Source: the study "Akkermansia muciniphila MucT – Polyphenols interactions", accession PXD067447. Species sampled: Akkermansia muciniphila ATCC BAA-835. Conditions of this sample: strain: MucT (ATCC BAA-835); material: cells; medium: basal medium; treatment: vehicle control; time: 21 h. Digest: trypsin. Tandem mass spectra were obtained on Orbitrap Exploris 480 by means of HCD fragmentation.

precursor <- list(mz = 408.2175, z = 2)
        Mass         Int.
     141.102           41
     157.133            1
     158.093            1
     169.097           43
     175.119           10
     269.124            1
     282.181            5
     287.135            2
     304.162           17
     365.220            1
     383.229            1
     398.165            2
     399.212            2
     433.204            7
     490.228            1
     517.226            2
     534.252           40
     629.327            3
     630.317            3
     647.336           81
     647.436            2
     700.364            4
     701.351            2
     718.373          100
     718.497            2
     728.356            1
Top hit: PALTEER
Probability: 99%
Mass error: +2.4 ppm; Explained intensity: 97%; Precursor neutral mass: 814.420 Da; Termini: one end was not made by the enzyme
Peak annotations: 718.37 [y6], 647.34 [y5], 169.10 [b2], 141.10 [a2], 534.25 [y4], 304.16 [y2], 175.12 [y1], 433.20 [y3], 282.18 [b3], 700.36 [y6-H2O], 629.33 [y5-H2O], 399.21 [parent-H2O(2+)], 287.14 [y2-NH3], 517.23 [y4-NH3], 701.35 [y6-NH3], 158.09 [y1-NH3], 365.22 [b4-H2O], 383.23 [b4]